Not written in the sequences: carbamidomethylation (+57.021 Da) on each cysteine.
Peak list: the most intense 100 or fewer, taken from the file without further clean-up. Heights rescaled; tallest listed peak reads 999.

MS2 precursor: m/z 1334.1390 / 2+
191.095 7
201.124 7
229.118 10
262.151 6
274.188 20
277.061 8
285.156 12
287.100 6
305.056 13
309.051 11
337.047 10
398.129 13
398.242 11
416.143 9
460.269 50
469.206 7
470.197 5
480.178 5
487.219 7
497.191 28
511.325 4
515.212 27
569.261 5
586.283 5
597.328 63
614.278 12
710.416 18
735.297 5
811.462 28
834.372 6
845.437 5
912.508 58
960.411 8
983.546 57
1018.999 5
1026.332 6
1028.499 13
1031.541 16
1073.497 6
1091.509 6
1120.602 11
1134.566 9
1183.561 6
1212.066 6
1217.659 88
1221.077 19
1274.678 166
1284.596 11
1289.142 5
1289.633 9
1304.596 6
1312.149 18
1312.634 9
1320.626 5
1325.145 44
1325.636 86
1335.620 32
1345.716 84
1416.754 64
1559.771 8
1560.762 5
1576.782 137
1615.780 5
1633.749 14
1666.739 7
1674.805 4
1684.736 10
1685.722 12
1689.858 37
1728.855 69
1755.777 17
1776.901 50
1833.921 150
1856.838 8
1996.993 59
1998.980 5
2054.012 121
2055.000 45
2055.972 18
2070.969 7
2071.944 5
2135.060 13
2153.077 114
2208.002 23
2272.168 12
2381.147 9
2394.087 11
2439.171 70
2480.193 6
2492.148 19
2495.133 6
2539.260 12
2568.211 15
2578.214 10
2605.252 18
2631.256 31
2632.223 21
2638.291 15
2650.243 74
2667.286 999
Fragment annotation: [(201.124, "a2"), (229.118, "b2"), (274.188, "y2"), (287.100, "int GND"), (416.143, "int EGND"), (460.269, "y3"), (487.219, "a5"), (515.212, "b5"), (586.283, "a6"), (597.328, "y4"), (614.278, "b6"), (710.416, "y5"), (811.462, "y6"), (834.372, "b8"), (845.437, "y15(2+)"), (912.508, "y7"), (960.411, "b10-H2O"), (983.546, "y8"), (1018.999, "y19-NH3(2+)"), (1073.497, "b11-H2O"), (1091.509, "b11"), (1120.602, "y9"), (1134.566, "y21(2+)"), (1217.659, "y10"), (1274.678, "y11"), (1284.596, "y24(2+)"), (1325.145, "parent-H2O(2+)"), (1325.636, "parent-NH3(2+)"), (1345.716, "y12"), (1416.754, "y13"), (1559.771, "y14-NH3"), (1560.762, "y14-NH3 isotope"), (1576.782, "y14"), (1666.739, "b17-H2O"), (1684.736, "b17"), (1689.858, "y15"), (1755.777, "b18"), (1776.901, "y16"), (1833.921, "y17"), (1856.838, "b19"), (1996.993, "y18"), (2054.012, "y19"), (2055.000, "y19 isotope"), (2070.969, "b21"), (2135.060, "y20-H2O"), (2153.077, "y20"), (2208.002, "b22"), (2394.087, "b23"), (2439.171, "y23"), (2568.211, "y24"), (2667.286, "parent")]
Putative peptide: VEGNDVGYGSICAAGPHATTLHWVR (confidence 99%)
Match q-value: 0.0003
Source protein: Xaa-Pro aminopeptidase (pepPI, A0ABY3Z1R9)
Position in protein: 266-290
Order taken from the database: G3-N4, V24-R25

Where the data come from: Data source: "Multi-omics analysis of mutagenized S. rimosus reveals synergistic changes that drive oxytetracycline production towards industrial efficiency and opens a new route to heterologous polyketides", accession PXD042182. Biological source: Streptomyces rimosus subsp. rimosus. The sample: material: cells. Enzyme used for proteolysis: trypsin. Instrument: Q Exactive HF. These are deconvoluted peaks, so an ion of higher charge, the precursor included, can appear at its 1+ m/z.